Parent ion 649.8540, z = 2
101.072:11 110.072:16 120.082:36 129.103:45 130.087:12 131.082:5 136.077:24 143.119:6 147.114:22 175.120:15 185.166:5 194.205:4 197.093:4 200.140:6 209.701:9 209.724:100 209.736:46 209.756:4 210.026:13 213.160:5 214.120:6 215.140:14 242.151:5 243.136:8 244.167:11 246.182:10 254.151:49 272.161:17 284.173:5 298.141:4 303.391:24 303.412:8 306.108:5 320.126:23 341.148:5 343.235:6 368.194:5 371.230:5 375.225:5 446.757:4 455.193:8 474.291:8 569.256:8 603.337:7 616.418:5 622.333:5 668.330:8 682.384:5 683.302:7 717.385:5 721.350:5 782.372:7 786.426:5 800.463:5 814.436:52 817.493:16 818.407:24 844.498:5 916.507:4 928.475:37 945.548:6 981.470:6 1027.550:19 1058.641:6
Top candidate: GTIVNPNEVEVK
Estimated confidence: confident, 99%
Precursor mass error: +4.4 ppm | Bonds covered: 9 of 11 | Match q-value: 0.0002 | Source protein: Dihydrolipoyl dehydrogenase (Dld, Q9VVL7) | Species: Drosophila melanogaster | Specificity: one end was not made by the enzyme | Residues the ladder does not order: G1-I3
Peak labels:
129.103 → y1-H2O
130.087 → y1-NH3
131.082 → a2
147.114 → y1
244.167 → a3
246.182 → y2
254.151 → b3-H2O
272.161 → b3
341.148 → int PNE
343.235 → a4
371.230 → b4
375.225 → y3
455.193 → int NPNE
474.291 → y4
569.256 → int PNEVE
603.337 → y5
668.330 → int PNEVEV
717.385 → y6
814.436 → y7
928.475 → y8
1027.550 → y9

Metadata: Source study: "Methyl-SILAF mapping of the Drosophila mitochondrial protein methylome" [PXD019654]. The sample derives from Drosophila melanogaster. Larvae grown on holidic food with light or isotope-labelled serine; total larval proteins reduced, alkylated, trypsin-digested, desalted on C18; LC-MS/MS on Q Exactive HF. Enzyme: trypsin. The spectra were recorded with HCD fragmentation.